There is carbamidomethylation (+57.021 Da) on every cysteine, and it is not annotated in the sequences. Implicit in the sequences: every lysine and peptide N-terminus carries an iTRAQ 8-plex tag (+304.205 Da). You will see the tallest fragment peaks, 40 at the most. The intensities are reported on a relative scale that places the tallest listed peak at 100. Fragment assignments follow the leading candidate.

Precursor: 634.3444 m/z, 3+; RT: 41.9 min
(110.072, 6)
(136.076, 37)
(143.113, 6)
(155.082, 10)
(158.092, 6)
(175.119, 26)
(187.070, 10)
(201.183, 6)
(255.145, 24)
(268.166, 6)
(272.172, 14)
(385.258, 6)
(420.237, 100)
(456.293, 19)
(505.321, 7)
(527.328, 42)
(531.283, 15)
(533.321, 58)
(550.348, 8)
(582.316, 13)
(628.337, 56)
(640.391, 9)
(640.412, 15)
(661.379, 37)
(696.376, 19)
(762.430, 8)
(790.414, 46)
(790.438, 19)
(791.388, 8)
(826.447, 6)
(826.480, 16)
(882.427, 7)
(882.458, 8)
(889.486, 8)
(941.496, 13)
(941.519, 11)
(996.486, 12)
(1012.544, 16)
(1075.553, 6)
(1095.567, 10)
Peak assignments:
* 175.119 = y1
* 272.172 = y2
* 385.258 = y3
* 456.293 = y4
* 527.328 = y5
* 640.412 = y6
* 826.480 = y8
* 941.496 = y9
* 1012.544 = y10
* 420.237 = b1
* 533.321 = b2
* 661.379 = b3
* 790.414 = b4
* 889.486 = b5
* 1075.553 = b7
* 158.092 = y1-NH3
* 255.145 = y2-NH3
* 505.321 = a2
* 762.430 = a4
* 628.337 = precursor-H2O^3
* 187.070 = int. AD
Candidate peptides:
1) DLQEVADGEIAALPR | firm
Modified residues: only the fixed ones
Elemental formula: C75[13C]7H137N22[15N]O28
Error: -5.0 ppm
Cleavages seen: 13 of 14

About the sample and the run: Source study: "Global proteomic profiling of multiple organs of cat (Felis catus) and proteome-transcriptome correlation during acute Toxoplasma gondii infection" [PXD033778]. Sample origin: Felis catus. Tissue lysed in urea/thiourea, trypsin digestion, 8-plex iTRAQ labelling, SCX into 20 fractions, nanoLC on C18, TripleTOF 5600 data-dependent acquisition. Digestion enzyme: trypsin. Instrument = TripleTOF 5600.